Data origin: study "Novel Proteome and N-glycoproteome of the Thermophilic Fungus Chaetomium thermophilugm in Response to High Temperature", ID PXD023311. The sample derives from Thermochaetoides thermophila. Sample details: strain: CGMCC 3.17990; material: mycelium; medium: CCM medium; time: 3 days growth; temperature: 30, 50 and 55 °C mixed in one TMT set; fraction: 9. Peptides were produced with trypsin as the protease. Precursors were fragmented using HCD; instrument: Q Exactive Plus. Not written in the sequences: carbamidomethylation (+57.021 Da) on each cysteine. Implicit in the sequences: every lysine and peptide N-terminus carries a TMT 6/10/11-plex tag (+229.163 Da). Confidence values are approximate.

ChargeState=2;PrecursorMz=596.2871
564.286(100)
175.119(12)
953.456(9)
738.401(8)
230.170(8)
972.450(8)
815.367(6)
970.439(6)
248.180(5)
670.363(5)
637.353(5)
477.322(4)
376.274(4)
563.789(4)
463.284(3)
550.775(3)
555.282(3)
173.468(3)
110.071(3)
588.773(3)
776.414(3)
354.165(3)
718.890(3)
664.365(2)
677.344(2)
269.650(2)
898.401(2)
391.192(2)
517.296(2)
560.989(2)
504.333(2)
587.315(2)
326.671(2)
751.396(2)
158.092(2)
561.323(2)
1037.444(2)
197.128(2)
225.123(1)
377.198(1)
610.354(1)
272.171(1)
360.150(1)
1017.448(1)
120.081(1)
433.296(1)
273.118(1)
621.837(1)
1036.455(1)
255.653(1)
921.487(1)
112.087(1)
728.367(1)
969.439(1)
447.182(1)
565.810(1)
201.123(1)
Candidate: M(+15.99)GFFSSDR, 0.90
PTMs: oxidation on M1
Formula: C49[13C]4H79N12[15N]O16S
Calculated monoisotopic mass: 1190.5593 Da
Precursor mass error: +0.3 ppm
Share of listed intensity explained: 58%
Bond coverage: 3 of 7
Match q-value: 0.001
From protein: Alpha-1,4 glucan phosphorylase (CTHT_0039120, G0S3W5)
Position in protein: 859-866
Protein's organism: Chaetomium thermophilum
Interpreted peaks: 112.087 [imm. R-NH3], 120.081 [imm. F], 158.092 [y1-NH3], 175.119 [y1], 230.170 [intact tag], 273.118 [y2-NH3], 360.150 [y3-NH3], 447.182 [y4-NH3], 517.296 [b3-CH4SO], 564.286 [prec-CH4SO^2], 664.365 [b4-CH4SO], 728.367 [b4], 751.396 [b5-CH4SO], 815.367 [y7], 953.456 [b7-CH4SO], 1017.448 [b7]